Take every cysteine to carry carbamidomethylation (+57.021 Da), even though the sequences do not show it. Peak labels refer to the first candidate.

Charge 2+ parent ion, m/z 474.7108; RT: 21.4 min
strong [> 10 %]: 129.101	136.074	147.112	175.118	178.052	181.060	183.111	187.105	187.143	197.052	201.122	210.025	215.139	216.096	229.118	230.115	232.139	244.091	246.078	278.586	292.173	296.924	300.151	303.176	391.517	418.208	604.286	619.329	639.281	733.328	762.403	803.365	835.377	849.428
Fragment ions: {"y1 +R": 175.118, "y2 +G": 232.139, "y3 +A": 303.176, "y4 +D": 418.208, "y5 +W": 604.286, "y6 +E": 733.328, "b2 +SQ": 216.096, "internal DAG": 244.091}
Plausible peptides:
1. SQEWDAGR (0.99)
Molecular formula: C39H57N13O15 | Theoretical neutral mass: 947.4097 Da | Precursor mass error: -2.8 ppm | Share of listed intensity explained: 33% | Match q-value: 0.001 | Order not fixed by the main ion series: S1-Q2

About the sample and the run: Digestion protease: trypsin. The measurements used LTQ Orbitrap Elite as the mass spectrometer and HCD for fragmentation.